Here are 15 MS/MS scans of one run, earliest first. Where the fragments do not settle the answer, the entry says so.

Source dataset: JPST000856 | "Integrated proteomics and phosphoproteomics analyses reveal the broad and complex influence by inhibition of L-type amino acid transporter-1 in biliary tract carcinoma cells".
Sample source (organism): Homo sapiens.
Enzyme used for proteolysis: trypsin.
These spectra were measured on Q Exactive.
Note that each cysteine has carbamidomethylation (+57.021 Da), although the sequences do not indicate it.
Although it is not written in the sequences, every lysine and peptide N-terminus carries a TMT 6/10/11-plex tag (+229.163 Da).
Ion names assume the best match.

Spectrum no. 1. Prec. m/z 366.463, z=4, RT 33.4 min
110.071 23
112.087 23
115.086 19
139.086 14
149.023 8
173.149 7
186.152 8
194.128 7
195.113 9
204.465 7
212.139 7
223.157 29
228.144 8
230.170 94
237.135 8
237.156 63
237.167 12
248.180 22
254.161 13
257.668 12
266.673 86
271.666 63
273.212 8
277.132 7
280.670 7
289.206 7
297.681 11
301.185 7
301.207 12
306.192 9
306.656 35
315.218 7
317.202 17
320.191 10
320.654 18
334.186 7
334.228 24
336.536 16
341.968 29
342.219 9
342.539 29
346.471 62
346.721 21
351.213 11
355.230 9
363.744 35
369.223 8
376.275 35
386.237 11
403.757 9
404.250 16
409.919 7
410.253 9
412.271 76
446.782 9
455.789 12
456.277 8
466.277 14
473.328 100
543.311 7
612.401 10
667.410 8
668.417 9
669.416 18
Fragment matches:
- 376.275: y1 +K
- 473.328: y2 +P
- 237.167: y2++
- 315.218: y3++ +R
- 363.744: y4++ +P
- 412.271: y5++ +P
- 317.202: b1 +S
- 237.156: b2++ +R
- 320.654: b3++ +S(ph)
- 612.401: y3-NH3
- 355.230: y4-NH3++
- 403.757: y5-NH3++
- 446.782: y6-H3PO4++
- 456.277: b2-NH3
- 271.666: b3-H3PO4++
- 320.191: b4-H3PO4++
- 289.206: a1
- 341.968: precursor-H3PO4++++
- 351.213: int(PPR)
- 112.087: imm. R-NH3
- 230.170: intact tag
- 342.219: precursor-H3PO4++++ 13C
Best candidate: SRS(ph)PPRPK
Posterior probability: 0.99
Mods: phosphorylation on S3
Molecular formula: C55[13C]8H110N17[15N]2O18P
Share of listed intensity explained: 50%
Protein's organism: Homo sapiens
Observed mass: 1461.823 Da
Order not fixed by the main ion series: none

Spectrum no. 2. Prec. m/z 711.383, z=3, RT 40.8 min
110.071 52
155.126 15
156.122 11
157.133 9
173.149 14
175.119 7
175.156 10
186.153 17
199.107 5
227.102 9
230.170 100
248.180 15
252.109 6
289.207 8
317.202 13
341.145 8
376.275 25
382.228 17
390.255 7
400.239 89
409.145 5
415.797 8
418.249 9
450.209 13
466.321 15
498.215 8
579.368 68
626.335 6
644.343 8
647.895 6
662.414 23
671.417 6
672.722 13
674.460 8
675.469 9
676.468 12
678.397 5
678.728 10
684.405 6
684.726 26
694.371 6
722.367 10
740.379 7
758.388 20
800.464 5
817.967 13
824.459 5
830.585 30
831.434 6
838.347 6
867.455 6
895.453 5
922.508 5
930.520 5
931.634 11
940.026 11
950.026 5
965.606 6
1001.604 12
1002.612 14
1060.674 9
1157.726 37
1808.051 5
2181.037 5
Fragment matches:
- 376.275: y1 +K
- 830.585: y3 +PK
- 415.797: y3++
- 931.634: y4 +T
- 466.321: y4++
- 1060.674: y5 +E
- 1157.726: y6 +P
- 579.368: y6++
- 647.895: y7++ +H
- 817.967: y10++ +PEN
- 317.202: b1 +S
- 498.215: b2 +T(ph)
- 838.347: b5 +PEN
- 400.239: b2-H3PO4
- 626.335: b4-H3PO4
- 740.379: b5-H3PO4
- 289.207: a1
- 678.728: precursor-H3PO4+++
- 199.107: int(TP)
- 227.102: int(PE)
- 252.109: int(NH)
- 341.145: int(PEN)
- 110.071: imm. H
- 230.170: intact tag
Best candidate: ST(ph)PENHPETPKK
Posterior probability: 0.99
Mods: phosphorylation on T2
Molecular formula: C82[13C]12H154N20[15N]3O30P
Share of listed intensity explained: 58%
Protein's organism: Homo sapiens
Observed mass: 2131.127 Da
Order not fixed by the main ion series: P3-N5, P10-K11

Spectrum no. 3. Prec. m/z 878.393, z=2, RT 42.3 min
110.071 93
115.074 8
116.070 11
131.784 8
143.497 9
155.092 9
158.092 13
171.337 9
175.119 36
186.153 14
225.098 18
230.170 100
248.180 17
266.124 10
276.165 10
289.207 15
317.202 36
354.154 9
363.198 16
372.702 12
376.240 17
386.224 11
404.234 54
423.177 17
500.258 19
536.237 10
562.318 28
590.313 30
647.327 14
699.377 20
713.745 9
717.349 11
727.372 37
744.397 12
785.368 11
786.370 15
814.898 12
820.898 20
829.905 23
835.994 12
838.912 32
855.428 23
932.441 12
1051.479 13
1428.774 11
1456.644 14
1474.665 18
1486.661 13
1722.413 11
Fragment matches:
- 175.119: y1 +R
- 276.165: y2 +T
- 363.198: y3 +S
- 500.258: y4 +H
- 647.327: y5 +F
- 317.202: b1 +S
- 404.234: b2 +S
- 590.313: b3 +W
- 727.372: b4 +H
- 855.428: b5 +Q
- 158.092: y1-NH3
- 386.224: b2-H2O
- 289.207: a1
- 376.240: a2
- 562.318: a3
- 699.377: a4
- 225.098: int(HS)
- 266.124: int(HQ)
- 110.071: imm. H
- 230.170: intact tag
Best candidate: SSWHQSS(ph)FHSTR
Posterior probability: 0.65
Other candidates: SSWHQS(ph)SFHSTR, 0.35
Positional isomers that this scan does not fully resolve.
Protein's organism: Homo sapiens
Observed mass: 1754.771 Da

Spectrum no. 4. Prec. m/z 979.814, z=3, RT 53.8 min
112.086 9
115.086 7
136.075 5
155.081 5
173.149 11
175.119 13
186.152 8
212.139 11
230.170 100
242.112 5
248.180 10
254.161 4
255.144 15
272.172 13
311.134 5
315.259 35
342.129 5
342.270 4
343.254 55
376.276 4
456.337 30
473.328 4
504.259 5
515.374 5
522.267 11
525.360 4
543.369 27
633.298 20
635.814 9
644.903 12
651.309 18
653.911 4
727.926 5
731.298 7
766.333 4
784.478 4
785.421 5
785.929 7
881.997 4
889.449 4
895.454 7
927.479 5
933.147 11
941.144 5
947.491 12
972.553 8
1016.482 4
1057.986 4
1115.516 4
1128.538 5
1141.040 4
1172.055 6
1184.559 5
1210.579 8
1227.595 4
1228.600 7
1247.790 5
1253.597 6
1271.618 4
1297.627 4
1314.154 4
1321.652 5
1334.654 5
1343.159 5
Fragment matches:
- 175.119: y1 +R
- 272.172: y2 +P
- 522.267: y4 +SY
- 651.309: y5 +E
- 766.333: y6 +D
- 635.814: y11++
- 343.254: b1 +I
- 456.337: b2 +I
- 543.369: b3 +S
- 784.478: b6 +PGS
- 972.553: b8 +ST
- 254.161: y2-H2O
- 255.144: y2-NH3
- 504.259: y4-H2O
- 633.298: y5-H2O
- 1253.597: y11-NH3
- 525.360: b3-H2O
- 785.421: b14-H3PO4++
- 315.259: a1
- 515.374: a3
- 155.081: int(PG)
- 242.112: int(SPG)
- 112.086: imm. R-NH3
- 136.075: imm. Y
- 230.170: intact tag
- 785.929: b14-H3PO4++ 13C
Best candidate: IISPGSSTPSSTRS(ph)PPPGRDESYPR
Posterior probability: 0.70
Other candidates: IISPGSSTPSS(ph)TRSPPPGRDESYPR, 0.05; IISPGSSTPS(ph)STRSPPPGRDESYPR, 0.05; something else, 0.20
Positional isomers that this scan does not fully resolve.
Observed mass: 2936.420 Da

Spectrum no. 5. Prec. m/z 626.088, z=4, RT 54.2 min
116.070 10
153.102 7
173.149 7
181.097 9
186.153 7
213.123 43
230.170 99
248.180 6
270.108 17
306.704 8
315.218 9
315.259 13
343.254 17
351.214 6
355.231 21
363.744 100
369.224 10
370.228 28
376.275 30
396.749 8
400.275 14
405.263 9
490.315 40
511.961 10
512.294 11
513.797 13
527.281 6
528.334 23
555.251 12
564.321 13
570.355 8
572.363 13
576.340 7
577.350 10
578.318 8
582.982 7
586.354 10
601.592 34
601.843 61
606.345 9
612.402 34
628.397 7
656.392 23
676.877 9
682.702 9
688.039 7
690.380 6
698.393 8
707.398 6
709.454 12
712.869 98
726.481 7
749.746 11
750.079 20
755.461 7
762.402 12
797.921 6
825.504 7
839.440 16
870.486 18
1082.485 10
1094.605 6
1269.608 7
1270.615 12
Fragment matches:
- 376.275: y1 +K
- 315.218: y3++ +PR
- 726.481: y4 +P
- 363.744: y4++
- 343.254: b1 +I
- 400.275: b2 +G
- 528.334: b3 +Q
- 656.392: b4 +Q
- 755.461: b5 +V
- 870.486: b6 +D
- 513.797: b7++ +R
- 578.318: b8++ +E
- 712.869: b11++ +PGD
- 762.402: b12++ +V
- 797.921: b13++ +A
- 612.402: y3-NH3
- 306.704: y3-NH3++
- 709.454: y4-NH3
- 355.231: y4-NH3++
- 405.263: y5-H3PO4++
- 490.315: y7-H3PO4++
- 576.340: y9-H3PO4++
- 839.440: b14-H3PO4++
- 315.259: a1
- 628.397: a4
- 601.592: precursor-H3PO4++++
- 270.108: int(PGD)
- 351.214: int(PPR)
- 230.170: intact tag
- 601.843: precursor-H3PO4++++ 13C
Best candidate: IGQQVDREPGDVAT(ph)PPRK
Posterior probability: 0.99
Mods: phosphorylation on T14
Molecular formula: C99[13C]8H180N29[15N]2O35P
Share of listed intensity explained: 68%
Protein's organism: Homo sapiens
Observed mass: 2500.323 Da
Order not fixed by the main ion series: P9-D11, P16-R17

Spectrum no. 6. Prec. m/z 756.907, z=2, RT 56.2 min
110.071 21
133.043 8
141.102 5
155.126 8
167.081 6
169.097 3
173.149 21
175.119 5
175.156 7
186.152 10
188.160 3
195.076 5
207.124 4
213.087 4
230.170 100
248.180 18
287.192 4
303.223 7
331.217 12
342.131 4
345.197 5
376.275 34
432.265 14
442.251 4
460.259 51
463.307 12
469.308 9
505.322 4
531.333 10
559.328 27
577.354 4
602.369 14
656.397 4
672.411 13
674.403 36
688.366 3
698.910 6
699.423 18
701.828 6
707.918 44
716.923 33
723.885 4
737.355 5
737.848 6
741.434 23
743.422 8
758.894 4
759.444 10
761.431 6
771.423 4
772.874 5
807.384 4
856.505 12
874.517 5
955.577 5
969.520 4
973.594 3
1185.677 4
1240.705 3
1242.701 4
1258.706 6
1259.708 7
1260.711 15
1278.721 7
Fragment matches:
- 376.275: y1 +K
- 463.307: y2 +S
- 577.354: y3 +N
- 674.403: y4 +P
- 331.217: b1 +T
- 460.259: b2 +E
- 559.328: b3 +V
- 672.411: b4 +L
- 656.397: y4-H2O
- 743.422: y5-H3PO4
- 856.505: y6-H3PO4
- 955.577: y7-H3PO4
- 442.251: b2-H2O
- 741.434: b5-H3PO4
- 303.223: a1
- 432.265: a2
- 531.333: a3
- 707.918: precursor-H3PO4++
- 230.170: intact tag
Best candidate: TEVLS(ph)PNSK
Posterior probability: 0.99
Mods: phosphorylation on S5
Molecular formula: C57[13C]8H112N13[15N]2O23P
Share of listed intensity explained: 55%
Protein's organism: Homo sapiens
Observed mass: 1511.799 Da
Order not fixed by the main ion series: none

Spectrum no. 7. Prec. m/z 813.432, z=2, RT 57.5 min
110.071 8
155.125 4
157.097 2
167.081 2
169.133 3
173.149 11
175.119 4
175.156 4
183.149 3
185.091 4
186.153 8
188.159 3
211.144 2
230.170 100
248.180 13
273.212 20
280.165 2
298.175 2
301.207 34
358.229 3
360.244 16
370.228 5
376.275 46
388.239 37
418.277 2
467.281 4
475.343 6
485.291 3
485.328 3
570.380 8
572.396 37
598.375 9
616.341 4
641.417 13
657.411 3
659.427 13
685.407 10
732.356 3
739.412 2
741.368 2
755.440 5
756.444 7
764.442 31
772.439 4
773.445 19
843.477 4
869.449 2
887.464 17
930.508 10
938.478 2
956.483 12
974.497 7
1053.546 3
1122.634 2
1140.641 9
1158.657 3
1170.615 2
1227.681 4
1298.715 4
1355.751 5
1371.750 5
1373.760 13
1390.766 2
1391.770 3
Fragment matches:
- 376.275: y1 +K
- 475.343: y2 +V
- 572.396: y3 +P
- 301.207: b1 +A
- 388.239: b2 +S
- 485.291: b3 +P
- 598.375: b4 +L
- 685.407: b5 +S
- 772.439: b6 +S
- 887.464: b7 +D
- 641.417: y4-H3PO4
- 756.444: y5-H3PO4
- 843.477: y6-H3PO4
- 930.508: y7-H3PO4
- 1140.641: y9-H3PO4
- 1227.681: y10-H3PO4
- 370.228: b2-H2O
- 467.281: b3-H2O
- 869.449: b7-H2O
- 956.483: b8-H3PO4
- 1053.546: b9-H3PO4
- 273.212: a1
- 360.244: a2
- 570.380: a4
- 657.411: a5
- 764.442: precursor-H3PO4++
- 157.097: int(SP-CO)
- 167.081: int(SP-H2O)
- 183.149: int(PL-CO)
- 185.091: int(SP)
- 211.144: int(PL)
- 280.165: int(SPL-H2O)
- 298.175: int(SPL)
- 230.170: intact tag
Best candidate: ASPLSSDS(ph)PVK
Posterior probability: 0.99
Mods: phosphorylation on S8
Molecular formula: C62[13C]8H119N14[15N]2O25P
Share of listed intensity explained: 75%
Protein's organism: Homo sapiens
Observed mass: 1624.849 Da
Order not fixed by the main ion series: none

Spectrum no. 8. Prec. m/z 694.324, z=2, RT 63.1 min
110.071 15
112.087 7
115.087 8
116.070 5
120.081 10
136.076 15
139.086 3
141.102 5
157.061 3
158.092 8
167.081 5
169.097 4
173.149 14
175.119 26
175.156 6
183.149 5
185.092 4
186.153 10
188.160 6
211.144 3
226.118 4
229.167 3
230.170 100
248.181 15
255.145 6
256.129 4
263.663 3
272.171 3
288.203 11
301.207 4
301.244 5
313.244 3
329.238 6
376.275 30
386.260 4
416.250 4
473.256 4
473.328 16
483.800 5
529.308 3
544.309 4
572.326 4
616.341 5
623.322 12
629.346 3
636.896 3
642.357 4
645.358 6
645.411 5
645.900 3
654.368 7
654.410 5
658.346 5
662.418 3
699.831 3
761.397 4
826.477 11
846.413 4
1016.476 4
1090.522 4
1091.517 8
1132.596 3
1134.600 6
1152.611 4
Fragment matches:
- 175.119: y1 +R
- 416.250: b1 +W
- 544.309: b2 +Q
- 658.346: b3 +N
- 846.413: b5 +MG
- 158.092: y1-NH3
- 1016.476: b7-H3PO4
- 112.087: imm. R-NH3
- 230.170: intact tag
Best candidate: WQNMGTS(ph)VR
Posterior probability: 0.55
Other candidates: WQNMGT(ph)SVR, 0.35
Positional isomers that this scan does not fully resolve.
Protein's organism: Homo sapiens
Observed mass: 1386.633 Da

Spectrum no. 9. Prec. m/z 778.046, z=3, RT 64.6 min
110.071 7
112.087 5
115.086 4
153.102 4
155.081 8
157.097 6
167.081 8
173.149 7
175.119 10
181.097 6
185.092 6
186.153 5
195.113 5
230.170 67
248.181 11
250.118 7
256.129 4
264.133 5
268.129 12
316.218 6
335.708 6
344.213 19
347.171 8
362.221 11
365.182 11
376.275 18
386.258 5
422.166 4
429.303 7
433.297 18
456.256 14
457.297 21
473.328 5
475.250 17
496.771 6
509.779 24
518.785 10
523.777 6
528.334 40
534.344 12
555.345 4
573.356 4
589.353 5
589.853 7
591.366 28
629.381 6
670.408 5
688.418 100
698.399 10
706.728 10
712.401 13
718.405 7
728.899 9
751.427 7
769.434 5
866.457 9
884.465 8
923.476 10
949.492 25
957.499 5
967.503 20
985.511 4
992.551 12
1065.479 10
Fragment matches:
- 376.275: y1 +K
- 433.297: y2 +G
- 534.344: y3 +T
- 591.366: y4 +G
- 688.418: y5 +P
- 344.213: b1 +N
- 457.297: b2 +L
- 528.334: b3 +A
- 629.381: b4 +T
- 573.356: y4-H2O
- 670.408: y5-H2O
- 335.708: y5-H2O++
- 698.399: b5-H3PO4
- 769.434: b6-H3PO4
- 884.465: b7-H3PO4
- 1065.479: b8-H3PO4
- 316.218: a1
- 429.303: a2
- 155.081: int(PG)
- 157.097: int(PS-CO)
- 167.081: int(PS-H2O)
- 185.092: int(PS)
- 195.113: int(PP)
- 256.129: int(PGT)
- 230.170: intact tag
Best candidate: NLATS(ph)ADT(ph)PPSTVPGTGK
Posterior probability: 0.50
Other candidates: NLATS(ph)ADTPPS(ph)TVPGTGK, 0.25; NLATS(ph)ADTPPST(ph)VPGTGK, 0.20
Positional isomers that this scan does not fully resolve.
Protein's organism: Homo sapiens
Observed mass: 2331.116 Da

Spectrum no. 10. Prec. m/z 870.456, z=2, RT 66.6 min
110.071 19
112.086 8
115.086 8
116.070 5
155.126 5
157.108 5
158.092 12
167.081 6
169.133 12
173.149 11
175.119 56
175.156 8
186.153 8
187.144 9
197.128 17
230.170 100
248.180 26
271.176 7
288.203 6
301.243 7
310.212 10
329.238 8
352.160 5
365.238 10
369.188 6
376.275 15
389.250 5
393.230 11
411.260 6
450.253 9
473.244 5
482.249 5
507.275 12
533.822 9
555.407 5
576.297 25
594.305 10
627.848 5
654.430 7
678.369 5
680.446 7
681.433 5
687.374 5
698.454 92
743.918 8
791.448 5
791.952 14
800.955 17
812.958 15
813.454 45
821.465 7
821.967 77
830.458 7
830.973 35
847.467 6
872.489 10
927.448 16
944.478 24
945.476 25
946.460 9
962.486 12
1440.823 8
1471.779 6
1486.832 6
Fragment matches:
- 175.119: y1 +R
- 288.203: y2 +L
- 389.250: y3 +T
- 698.454: y6 +PVL
- 533.822: y9++ +PRD
- 393.230: b1 +Y
- 450.253: b2 +G
- 507.275: b3 +G
- 157.108: y1-H2O
- 158.092: y1-NH3
- 271.176: y2-NH3
- 680.446: y6-H2O
- 681.433: y6-NH3
- 576.297: b4-H3PO4
- 944.478: b7-H3PO4
- 365.238: a1
- 821.465: precursor-H3PO4++
- 310.212: int(PVL)
- 369.188: int(PRD)
- 411.260: int(PVLT)
- 112.086: imm. R-NH3
- 230.170: intact tag
- 945.476: b7-H3PO4 13C
Best candidate: YGGS(ph)PRDPVLTLR
Posterior probability: 0.98
Mods: phosphorylation on S4
Molecular formula: C71[13C]4H124N20[15N]O24P
Share of listed intensity explained: 47%
Protein's organism: Homo sapiens
Observed mass: 1738.897 Da
Order not fixed by the main ion series: P5-D7, P8-L10

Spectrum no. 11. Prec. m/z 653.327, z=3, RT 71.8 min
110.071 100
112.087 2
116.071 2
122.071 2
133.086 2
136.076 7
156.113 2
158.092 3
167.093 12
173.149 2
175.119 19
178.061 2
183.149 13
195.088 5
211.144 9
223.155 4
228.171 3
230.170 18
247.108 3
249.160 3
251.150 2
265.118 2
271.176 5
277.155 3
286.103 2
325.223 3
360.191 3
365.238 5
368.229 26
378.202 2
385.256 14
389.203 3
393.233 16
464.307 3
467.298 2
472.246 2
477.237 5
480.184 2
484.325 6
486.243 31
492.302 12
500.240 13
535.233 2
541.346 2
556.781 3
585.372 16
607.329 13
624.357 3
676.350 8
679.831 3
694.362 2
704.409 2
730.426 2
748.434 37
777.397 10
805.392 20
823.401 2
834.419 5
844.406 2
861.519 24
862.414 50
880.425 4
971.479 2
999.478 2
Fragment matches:
- 175.119: y1 +R
- 385.256: y3 +PI
- 484.325: y4 +V
- 585.372: y5 +T
- 748.434: y6 +Y
- 861.519: y7 +L
- 393.233: b1 +Y
- 492.302: b2 +V
- 607.329: b3 +D
- 158.092: y1-NH3
- 271.176: y2-NH3
- 368.229: y3-NH3
- 467.298: y4-NH3
- 730.426: y6-H2O
- 676.350: b4-H3PO4
- 805.392: b5-H3PO4
- 862.414: b6-H3PO4
- 999.478: b7-H3PO4
- 500.240: b7-H3PO4++
- 556.781: b8-H3PO4++
- 365.238: a1
- 464.307: a2
- 167.093: int(GH-CO)
- 183.149: int(PI-CO)
- 195.088: int(GH)
- 211.144: int(PI)
- 223.155: int(HL-CO)
- 247.108: int(YT-H2O)
- 249.160: int(LY-CO)
- 251.150: int(HL)
- 265.118: int(YT)
- 277.155: int(LY)
- 360.191: int(LYT-H2O)
- 378.202: int(LYT)
- 110.071: imm. H
- 112.087: imm. R-NH3
- 136.076: imm. Y
- 230.170: intact tag
Best candidate: YVDS(ph)EGHLYTVPIR
Posterior probability: 0.99
Mods: phosphorylation on S4
Molecular formula: C83[13C]4H134N20[15N]O28P
Share of listed intensity explained: 83%
Protein's organism: Homo sapiens
Observed mass: 1956.959 Da
Order not fixed by the main ion series: S4-H7, P12-I13

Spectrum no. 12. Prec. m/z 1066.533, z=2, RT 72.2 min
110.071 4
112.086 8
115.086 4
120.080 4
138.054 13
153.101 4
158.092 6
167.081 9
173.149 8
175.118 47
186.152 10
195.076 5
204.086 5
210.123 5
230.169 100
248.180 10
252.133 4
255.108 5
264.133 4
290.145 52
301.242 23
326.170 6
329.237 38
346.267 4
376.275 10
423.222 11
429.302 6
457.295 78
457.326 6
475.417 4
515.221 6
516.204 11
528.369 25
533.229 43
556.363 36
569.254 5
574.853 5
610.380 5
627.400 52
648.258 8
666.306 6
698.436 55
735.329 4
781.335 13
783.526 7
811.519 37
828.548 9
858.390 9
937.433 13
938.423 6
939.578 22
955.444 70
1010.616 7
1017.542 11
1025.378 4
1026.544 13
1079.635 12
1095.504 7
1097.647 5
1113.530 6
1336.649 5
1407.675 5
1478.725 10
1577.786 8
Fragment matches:
- 175.118: y1 +R
- 290.145: y2 +D
- 533.229: y4 +QD
- 648.258: y5 +D
- 858.390: y7 +PL
- 955.444: y8 +P
- 329.237: b1 +V
- 457.295: b2 +Q
- 556.363: b3 +V
- 627.400: b4 +A
- 698.436: b5 +A
- 811.519: b6 +L
- 939.578: b7 +Q
- 1010.616: b8 +A
- 158.092: y1-NH3
- 515.221: y4-H2O
- 516.204: y4-NH3
- 937.433: y8-H2O
- 938.423: y8-NH3
- 1095.504: y10-H3PO4
- 1336.649: y12-H3PO4
- 1407.675: y13-H3PO4
- 1478.725: y14-H3PO4
- 1577.786: y15-H3PO4
- 1079.635: b9-H3PO4
- 301.242: a1
- 429.302: a2
- 528.369: a3
- 783.526: a6
- 1017.542: precursor-H3PO4++
- 326.170: int(PLD)
- 423.222: int(PPLD)
- 569.254: int(PLDQD)
- 666.306: int(PPLDQD)
- 112.086: imm. R-NH3
- 230.169: intact tag
Best candidate: VQVAALQAS(ph)PPLDQDDR
Posterior probability: 0.99
Mods: phosphorylation on S9
Molecular formula: C85[13C]4H148N24[15N]O33P
Share of listed intensity explained: 82%
Protein's organism: Homo sapiens
Observed mass: 2131.051 Da
Order not fixed by the main ion series: P11-L12, Q14-D15

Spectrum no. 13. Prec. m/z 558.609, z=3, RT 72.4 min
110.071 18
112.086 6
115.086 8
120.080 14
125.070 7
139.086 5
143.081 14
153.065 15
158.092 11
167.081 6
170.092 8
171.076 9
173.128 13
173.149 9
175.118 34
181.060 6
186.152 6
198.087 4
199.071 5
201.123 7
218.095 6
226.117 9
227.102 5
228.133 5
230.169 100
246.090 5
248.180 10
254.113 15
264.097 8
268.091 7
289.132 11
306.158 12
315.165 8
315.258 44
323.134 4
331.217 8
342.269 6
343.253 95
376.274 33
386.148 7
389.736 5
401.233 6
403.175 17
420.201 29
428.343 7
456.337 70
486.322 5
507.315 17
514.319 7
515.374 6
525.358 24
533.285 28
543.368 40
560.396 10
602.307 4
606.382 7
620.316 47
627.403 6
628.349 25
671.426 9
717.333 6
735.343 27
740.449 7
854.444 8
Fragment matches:
- 175.118: y1 +R
- 306.158: y2 +M
- 420.201: y3 +N
- 533.285: y4 +L
- 620.316: y5 +S
- 735.343: y6 +D
- 343.253: b1 +I
- 456.337: b2 +L
- 543.368: b3 +S
- 671.426: b4 +Q
- 158.092: y1-NH3
- 289.132: y2-NH3
- 403.175: y3-NH3
- 602.307: y5-H2O
- 717.333: y6-H2O
- 525.358: b3-H2O
- 740.449: b5-H3PO4
- 315.258: a1
- 428.343: a2
- 515.374: a3
- 173.128: int(LS-CO)
- 201.123: int(LS)
- 218.095: int(NM-CO)
- 228.133: int(LN)
- 246.090: int(NM)
- 315.165: int(SLN)
- 112.086: imm. R-NH3
- 230.169: intact tag
Best candidate: ILSQS(ph)TDSLNMR
Posterior probability: 0.80
Other candidates: ILSQST(ph)DSLNMR, 0.20
Positional isomers that this scan does not fully resolve.
Protein's organism: Homo sapiens
Observed mass: 1672.805 Da

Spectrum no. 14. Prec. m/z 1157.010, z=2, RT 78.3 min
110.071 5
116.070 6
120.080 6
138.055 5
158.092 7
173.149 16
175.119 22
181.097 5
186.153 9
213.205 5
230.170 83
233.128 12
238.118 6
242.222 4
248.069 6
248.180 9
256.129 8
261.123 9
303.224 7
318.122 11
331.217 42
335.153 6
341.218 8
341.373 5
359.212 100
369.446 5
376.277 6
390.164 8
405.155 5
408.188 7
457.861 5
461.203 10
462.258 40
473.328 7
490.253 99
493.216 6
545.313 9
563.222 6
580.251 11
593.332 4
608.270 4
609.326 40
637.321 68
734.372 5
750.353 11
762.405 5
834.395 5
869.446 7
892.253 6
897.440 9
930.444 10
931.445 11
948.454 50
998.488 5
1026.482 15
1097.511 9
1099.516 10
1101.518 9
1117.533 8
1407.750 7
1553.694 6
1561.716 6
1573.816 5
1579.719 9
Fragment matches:
- 175.119: y1 +R
- 335.153: y2 +C
- 493.216: y4 +AS
- 580.251: y5 +S
- 750.353: y7 +GI
- 948.454: y9 +PT
- 359.212: b1 +E
- 490.253: b2 +M
- 637.321: b3 +F
- 734.372: b4 +P
- 897.440: b5 +Y
- 1026.482: b6 +E
- 1097.511: b7 +A
- 158.092: y1-NH3
- 318.122: y2-NH3
- 405.155: y3-NH3
- 563.222: y5-NH3
- 930.444: y9-H2O
- 331.217: a1
- 462.258: a2
- 609.326: a3
- 869.446: a5
- 998.488: a6
- 233.128: int(PY-CO)
- 238.118: int(PTG-H2O)
- 248.069: int(SC)
- 256.129: int(PTG)
- 261.123: int(PY)
- 390.164: int(PYE)
- 461.203: int(PYEA)
- 120.080: imm. F
- 230.170: intact tag
- 931.445: y9-H2O 13C
Best candidate: EMFPYEAST(ph)PTGISASCR
Posterior probability: 0.65
Other candidates: EMFPYEAS(ph)TPTGISASCR, 0.30
Positional isomers that this scan does not fully resolve.
Protein's organism: Homo sapiens
Observed mass: 2312.005 Da

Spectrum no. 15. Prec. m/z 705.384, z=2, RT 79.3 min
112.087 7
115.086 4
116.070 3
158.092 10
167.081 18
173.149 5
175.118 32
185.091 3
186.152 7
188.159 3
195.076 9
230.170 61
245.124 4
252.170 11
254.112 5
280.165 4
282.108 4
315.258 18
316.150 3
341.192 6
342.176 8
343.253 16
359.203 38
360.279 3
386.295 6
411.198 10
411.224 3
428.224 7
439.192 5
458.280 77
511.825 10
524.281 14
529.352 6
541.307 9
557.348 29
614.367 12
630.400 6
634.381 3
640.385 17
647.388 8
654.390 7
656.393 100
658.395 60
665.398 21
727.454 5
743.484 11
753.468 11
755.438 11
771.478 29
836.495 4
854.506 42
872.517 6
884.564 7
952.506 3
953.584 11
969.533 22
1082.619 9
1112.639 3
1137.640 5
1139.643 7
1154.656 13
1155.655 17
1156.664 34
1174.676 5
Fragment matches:
- 175.118: y1 +R
- 359.203: y3 +PS
- 343.253: b1 +L
- 458.280: b2 +D
- 557.348: b3 +V
- 658.395: b4 +T
- 771.478: b5 +I
- 884.564: b6 +L
- 158.092: y1-NH3
- 245.124: y2-NH3
- 341.192: y3-H2O
- 342.176: y3-NH3
- 428.224: y4-H3PO4
- 541.307: y5-H3PO4
- 654.390: y6-H3PO4
- 755.438: y7-H3PO4
- 854.506: y8-H3PO4
- 969.533: y9-H3PO4
- 640.385: b4-H2O
- 753.468: b5-H2O
- 953.584: b7-H3PO4
- 315.258: a1
- 529.352: a3
- 630.400: a4
- 743.484: a5
- 656.393: precursor-H3PO4++
- 167.081: int(PS-H2O)
- 185.091: int(PS)
- 316.150: int(DVT)
- 112.087: imm. R-NH3
- 230.170: intact tag
Best candidate: LDVTILS(ph)PSR
Posterior probability: 0.99
Mods: phosphorylation on S7
Molecular formula: C56[13C]4H106N14[15N]O21P
Share of listed intensity explained: 73%
Protein's organism: Homo sapiens
Observed mass: 1408.753 Da
Order not fixed by the main ion series: P8-S9